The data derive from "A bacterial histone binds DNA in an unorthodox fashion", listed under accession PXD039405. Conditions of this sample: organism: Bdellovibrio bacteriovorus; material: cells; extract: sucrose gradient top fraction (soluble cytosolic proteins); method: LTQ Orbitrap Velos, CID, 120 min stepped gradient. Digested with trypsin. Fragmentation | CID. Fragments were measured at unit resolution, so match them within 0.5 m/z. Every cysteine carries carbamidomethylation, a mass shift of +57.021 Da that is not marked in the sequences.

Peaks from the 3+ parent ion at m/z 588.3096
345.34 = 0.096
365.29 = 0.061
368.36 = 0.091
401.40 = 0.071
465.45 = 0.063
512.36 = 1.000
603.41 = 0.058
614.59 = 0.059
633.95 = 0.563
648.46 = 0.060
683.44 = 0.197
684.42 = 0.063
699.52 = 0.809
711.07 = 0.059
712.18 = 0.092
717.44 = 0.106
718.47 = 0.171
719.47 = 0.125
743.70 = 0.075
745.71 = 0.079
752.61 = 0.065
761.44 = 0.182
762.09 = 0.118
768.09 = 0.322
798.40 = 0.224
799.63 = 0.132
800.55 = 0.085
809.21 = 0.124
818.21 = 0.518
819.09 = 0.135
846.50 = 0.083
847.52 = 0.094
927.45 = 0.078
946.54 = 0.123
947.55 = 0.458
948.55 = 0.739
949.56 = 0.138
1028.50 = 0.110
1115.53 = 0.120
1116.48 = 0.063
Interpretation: KLVGHLSTEDFFNAGK (confidence 0.99)
PTMs: none; Chemical formula: C80H123N21O24; Calculated monoisotopic mass: 1761.9050 Da; Mass error: +1.1 ppm; Intensity explained: 34%; Cleavages seen: 7 of 15; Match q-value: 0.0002; Organism: Bdellovibrio bacteriovorus; Observed mass: 1761.907 Da
Matched peaks: 798.40: y7, 927.45: y8 +E, 1028.50: y9 +T, 1115.53: y10 +S, 712.18: y13++ +GHL, 761.44: y14++ +V, 818.21: y15++ +L, 648.46: b6, 368.36: b7++ +S, 752.61: y14-H2O++, 717.44: b7-H2O, 718.47: b7-NH3, 947.55: b9-H2O, 683.44: y6 or y12++, 809.21: b15++ or y15-H2O++, 1116.48: y10 13C